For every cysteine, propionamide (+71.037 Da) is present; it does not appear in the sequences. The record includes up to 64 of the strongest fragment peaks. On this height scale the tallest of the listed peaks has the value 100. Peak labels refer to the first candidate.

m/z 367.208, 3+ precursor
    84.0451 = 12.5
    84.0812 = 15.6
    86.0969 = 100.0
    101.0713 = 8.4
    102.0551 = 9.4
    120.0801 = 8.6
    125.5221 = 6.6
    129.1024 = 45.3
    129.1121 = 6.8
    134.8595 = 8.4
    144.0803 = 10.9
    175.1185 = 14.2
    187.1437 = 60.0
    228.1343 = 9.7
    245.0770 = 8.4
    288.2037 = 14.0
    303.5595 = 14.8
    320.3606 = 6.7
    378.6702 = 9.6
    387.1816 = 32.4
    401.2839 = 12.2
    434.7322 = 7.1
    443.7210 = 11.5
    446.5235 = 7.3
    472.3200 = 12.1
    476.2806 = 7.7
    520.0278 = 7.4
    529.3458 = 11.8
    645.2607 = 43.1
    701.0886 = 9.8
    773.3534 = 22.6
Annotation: 175.1185 -> y1 +R, 288.2037 -> y2 +L, 401.2839 -> y3 +L, 472.3200 -> y4 +A, 529.3458 -> y5 +G, 228.1343 -> b3 +GGI, 84.0451 -> immonium E-H2O, 86.0969 -> immonium L/I, 102.0551 -> immonium E, 129.1121 -> immonium R
Leading candidate: GGIVDEGALLR - 99%
Chemical formula: C47H82N14O16
Calculated mass: 1098.6033 Da
Matched intensity: 37%
Cleavages seen: 6 of 10
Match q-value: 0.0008
Protein match: D-3-phosphoglycerate dehydrogenase (PHGDH, Q5EAD2)
Residues: 237-247
Taxon: Bos taurus
Observed mass: 1098.602 Da
Order not shown by the fragments: G1-I3, V4-E6

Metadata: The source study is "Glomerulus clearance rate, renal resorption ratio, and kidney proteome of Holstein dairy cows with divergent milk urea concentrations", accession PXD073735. Species of origin: Bos taurus. Sample details: strain: German Holstein; material: kidney cortex and medulla; medium: total mixed ration, 15% crude protein. Protease: trypsin. Instrument = Q Exactive HF.